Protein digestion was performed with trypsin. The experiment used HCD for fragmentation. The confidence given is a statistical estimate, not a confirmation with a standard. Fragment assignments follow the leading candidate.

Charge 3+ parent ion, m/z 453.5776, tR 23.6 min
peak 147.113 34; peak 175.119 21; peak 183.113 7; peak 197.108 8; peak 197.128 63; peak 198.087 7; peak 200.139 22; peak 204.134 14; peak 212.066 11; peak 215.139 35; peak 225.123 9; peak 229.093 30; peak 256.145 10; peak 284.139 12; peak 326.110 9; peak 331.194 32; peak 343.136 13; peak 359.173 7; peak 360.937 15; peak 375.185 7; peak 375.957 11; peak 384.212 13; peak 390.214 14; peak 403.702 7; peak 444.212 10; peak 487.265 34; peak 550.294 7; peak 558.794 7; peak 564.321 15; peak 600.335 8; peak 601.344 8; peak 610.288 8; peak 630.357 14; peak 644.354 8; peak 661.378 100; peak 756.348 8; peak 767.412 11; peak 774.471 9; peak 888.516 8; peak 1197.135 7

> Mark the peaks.
ion	m/z
y1 +R	175.119
y4 +FNK	564.321
y5 +P	661.378
y5(2+)	331.194
y6 +L	774.471
y7 +N	888.516
y9(2+) +NN	558.794
y5-NH3	644.354
y9-NH3(2+)	550.294
b2-H2O	225.123
a2	215.139
int NNN	343.136
int PFN	359.173
int FNK	390.214
int PFNK	487.265

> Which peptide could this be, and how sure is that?
EINNNLPFNKR (confidence 0.99)

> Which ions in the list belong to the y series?
y1, y4, y5, y6, y7 and y9.

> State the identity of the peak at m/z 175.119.
m/z 175.119 is y1: the last residue (R), charge 1+.

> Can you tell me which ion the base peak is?
What appears at m/z 661.378 is y5, namely the last 5 residues (PFNKR), charge 1+.

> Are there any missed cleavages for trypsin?
Number missed: 1, directly after K10.